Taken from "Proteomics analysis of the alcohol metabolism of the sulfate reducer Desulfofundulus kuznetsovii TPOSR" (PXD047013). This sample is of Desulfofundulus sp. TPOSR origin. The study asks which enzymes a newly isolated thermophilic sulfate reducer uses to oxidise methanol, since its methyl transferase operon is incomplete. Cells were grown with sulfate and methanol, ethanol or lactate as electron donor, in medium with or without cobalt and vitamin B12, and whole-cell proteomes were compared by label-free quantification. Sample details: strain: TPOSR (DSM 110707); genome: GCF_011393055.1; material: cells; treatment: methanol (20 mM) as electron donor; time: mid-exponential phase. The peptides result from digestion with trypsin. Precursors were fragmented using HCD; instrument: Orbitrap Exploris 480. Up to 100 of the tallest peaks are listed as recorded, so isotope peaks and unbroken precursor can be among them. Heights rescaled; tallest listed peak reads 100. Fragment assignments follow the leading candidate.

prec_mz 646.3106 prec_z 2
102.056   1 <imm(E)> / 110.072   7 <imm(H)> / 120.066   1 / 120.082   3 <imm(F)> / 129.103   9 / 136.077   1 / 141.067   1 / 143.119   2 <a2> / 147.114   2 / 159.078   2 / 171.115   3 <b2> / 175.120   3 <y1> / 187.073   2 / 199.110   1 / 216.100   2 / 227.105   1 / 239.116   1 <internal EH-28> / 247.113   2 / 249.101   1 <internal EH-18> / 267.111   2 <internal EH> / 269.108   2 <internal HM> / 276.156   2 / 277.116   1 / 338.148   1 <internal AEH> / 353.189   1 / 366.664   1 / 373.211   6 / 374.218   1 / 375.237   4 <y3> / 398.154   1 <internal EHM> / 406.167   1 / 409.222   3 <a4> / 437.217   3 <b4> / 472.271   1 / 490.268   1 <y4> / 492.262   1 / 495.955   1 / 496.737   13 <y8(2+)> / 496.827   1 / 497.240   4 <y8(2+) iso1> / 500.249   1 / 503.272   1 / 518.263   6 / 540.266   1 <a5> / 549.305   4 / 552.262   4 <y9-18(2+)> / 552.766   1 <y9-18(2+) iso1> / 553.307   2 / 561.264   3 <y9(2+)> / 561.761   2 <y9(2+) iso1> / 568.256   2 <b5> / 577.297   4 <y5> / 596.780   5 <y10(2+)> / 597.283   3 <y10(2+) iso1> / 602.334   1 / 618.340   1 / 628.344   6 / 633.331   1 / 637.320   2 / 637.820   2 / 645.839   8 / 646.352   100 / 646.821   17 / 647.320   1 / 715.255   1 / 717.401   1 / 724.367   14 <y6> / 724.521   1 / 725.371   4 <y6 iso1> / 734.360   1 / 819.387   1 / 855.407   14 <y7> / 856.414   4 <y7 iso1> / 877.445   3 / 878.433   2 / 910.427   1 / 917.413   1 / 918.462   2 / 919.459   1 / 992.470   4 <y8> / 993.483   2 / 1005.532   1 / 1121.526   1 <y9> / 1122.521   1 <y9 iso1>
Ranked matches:
#1 VAEHMFSDTVR [near certain]
Mass error: +3.1 ppm; Matched intensity: 37%; Backbone bonds with an ion: 9 of 10; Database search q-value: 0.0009; From protein: Phenylacetate-coenzyme A ligase (SAMN02745219_02953, A0A1M6KRF4); Residues: 375-385; Observed mass: 1290.607 Da; Cleavage: one end was not made by the enzyme; Residues whose order the peaks leave open: T9-V10